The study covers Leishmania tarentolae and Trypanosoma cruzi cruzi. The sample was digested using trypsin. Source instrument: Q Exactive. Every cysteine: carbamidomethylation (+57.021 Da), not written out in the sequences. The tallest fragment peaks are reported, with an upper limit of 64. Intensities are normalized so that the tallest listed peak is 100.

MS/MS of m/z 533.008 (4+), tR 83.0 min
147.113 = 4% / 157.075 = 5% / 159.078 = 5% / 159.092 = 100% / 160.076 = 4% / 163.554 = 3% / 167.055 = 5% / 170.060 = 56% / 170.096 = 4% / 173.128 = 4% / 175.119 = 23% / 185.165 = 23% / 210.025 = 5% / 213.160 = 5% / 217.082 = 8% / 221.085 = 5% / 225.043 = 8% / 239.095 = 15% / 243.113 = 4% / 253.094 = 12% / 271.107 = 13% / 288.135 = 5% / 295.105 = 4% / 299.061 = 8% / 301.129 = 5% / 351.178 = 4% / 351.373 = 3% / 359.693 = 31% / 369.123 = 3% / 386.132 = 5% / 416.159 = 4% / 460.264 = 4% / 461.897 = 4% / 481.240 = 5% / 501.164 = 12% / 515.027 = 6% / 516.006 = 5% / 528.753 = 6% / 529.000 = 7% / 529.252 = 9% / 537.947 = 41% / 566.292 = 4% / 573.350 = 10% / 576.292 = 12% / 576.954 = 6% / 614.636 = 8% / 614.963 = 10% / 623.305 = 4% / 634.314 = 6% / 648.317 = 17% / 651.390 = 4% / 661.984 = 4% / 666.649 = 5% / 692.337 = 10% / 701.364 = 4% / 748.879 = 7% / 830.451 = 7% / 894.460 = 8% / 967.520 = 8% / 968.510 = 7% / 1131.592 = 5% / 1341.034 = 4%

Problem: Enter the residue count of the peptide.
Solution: A total of 16 residues.

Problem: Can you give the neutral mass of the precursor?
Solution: That works out to 2128.003 Da: (m/z − 1.00728) × 4.

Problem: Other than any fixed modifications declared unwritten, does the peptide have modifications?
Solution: No, none to report.

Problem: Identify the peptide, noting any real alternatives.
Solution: WTDDPIRFHQDNICRR
Est. probability: 99%
Runners-up: -

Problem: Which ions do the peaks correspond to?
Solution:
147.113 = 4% unassigned / 157.075 = 5% unassigned / 159.078 = 5% unassigned / 159.092 = 100% imm W / 160.076 = 4% unassigned / 163.554 = 3% unassigned / 167.055 = 5% unassigned / 170.060 = 56% unassigned / 170.096 = 4% unassigned / 173.128 = 4% unassigned / 175.119 = 23% y1 / 185.165 = 23% unassigned / 210.025 = 5% unassigned / 213.160 = 5% unassigned / 217.082 = 8% int(TD) / 221.085 = 5% unassigned / 225.043 = 8% unassigned / 239.095 = 15% unassigned / 243.113 = 4% unassigned / 253.094 = 12% unassigned / 271.107 = 13% unassigned / 288.135 = 5% b2 / 295.105 = 4% unassigned / 299.061 = 8% unassigned / 301.129 = 5% unassigned / 351.178 = 4% y5-17^2+ / 351.373 = 3% unassigned / 359.693 = 31% y5^2+ / 369.123 = 3% unassigned / 386.132 = 5% unassigned / 416.159 = 4% unassigned / 460.264 = 4% unassigned / 461.897 = 4% unassigned / 481.240 = 5% y7^2+ / 501.164 = 12% unassigned / 515.027 = 6% unassigned / 516.006 = 5% unassigned / 528.753 = 6% precursor-17^4+ / 529.000 = 7% precursor-17^4+ isotope / 529.252 = 9% precursor-17^4+ 2nd isotope / 537.947 = 41% y12^3+ / 566.292 = 4% unassigned / 573.350 = 10% unassigned / 576.292 = 12% y13^3+ / 576.954 = 6% unassigned / 614.636 = 8% y14^3+ / 614.963 = 10% unassigned / 623.305 = 4% y9^2+ / 634.314 = 6% unassigned / 648.317 = 17% y15^3+ / 651.390 = 4% unassigned / 661.984 = 4% unassigned / 666.649 = 5% unassigned / 692.337 = 10% y10-18^2+ / 701.364 = 4% y5-17 / 748.879 = 7% y11-18^2+ / 830.451 = 7% unassigned / 894.460 = 8% unassigned / 967.520 = 8% unassigned / 968.510 = 7% unassigned / 1131.592 = 5% unassigned / 1341.034 = 4% unassigned

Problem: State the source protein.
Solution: Uncharacterized protein (LtaPh_3224700, A0A640KQ02, Leishmania tarentolae), residues 82 to 97.

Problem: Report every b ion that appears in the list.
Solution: b2.

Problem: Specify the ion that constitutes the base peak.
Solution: m/z 159.092 is identified as imm W, representing the immonium ion of tryptophan.